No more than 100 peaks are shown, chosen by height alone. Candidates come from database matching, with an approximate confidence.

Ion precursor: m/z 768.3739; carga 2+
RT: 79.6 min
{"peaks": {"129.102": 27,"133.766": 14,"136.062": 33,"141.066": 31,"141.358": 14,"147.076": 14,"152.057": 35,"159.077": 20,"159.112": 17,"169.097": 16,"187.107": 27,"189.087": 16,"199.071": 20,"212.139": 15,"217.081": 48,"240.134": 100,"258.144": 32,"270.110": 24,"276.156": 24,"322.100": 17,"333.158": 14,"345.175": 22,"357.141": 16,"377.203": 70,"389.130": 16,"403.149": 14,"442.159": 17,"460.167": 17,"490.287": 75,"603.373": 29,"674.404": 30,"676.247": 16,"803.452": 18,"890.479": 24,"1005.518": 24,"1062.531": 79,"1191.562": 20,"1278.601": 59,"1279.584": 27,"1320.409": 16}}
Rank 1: GTVSEGDSEAILTEK, 99%
Calculated monoisotopic mass: 1534.7362 Da | Bond coverage: 12 of 14 | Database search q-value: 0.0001 | Source protein: Uncharacterized protein (AFUA_5G09530, Q4WUS8) | Protein positions: 113-127 | Observed mass: 1534.733 Da | Termini: one end was not made by the enzyme | Stretches of unproven order: G1-T2, E14-K15
Peak annotations: y1-H2O = 129.102, b2-H2O = 141.066, b2 = 159.077, VS-CO internal = 159.112, VS-H2O internal = 169.097, VS internal = 187.107, SE-CO internal = 189.087, SE-H2O internal = 199.071, SE internal = 217.081, b3-H2O = 240.134, b3 = 258.144, y2 = 276.156, b4 = 345.175, y3 = 377.203, SEGD internal = 389.130, DSEA internal = 403.149, y4 = 490.287, y5 = 603.373, y6 = 674.404, y7 = 803.452, y8 = 890.479, y9 = 1005.518, y10 = 1062.531, y11 = 1191.562, y12 = 1278.601

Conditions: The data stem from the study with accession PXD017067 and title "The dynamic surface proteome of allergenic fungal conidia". The sample: strain: CEA10; material: resting conidia. Protease used: trypsin. MS/MS acquired on Q Exactive.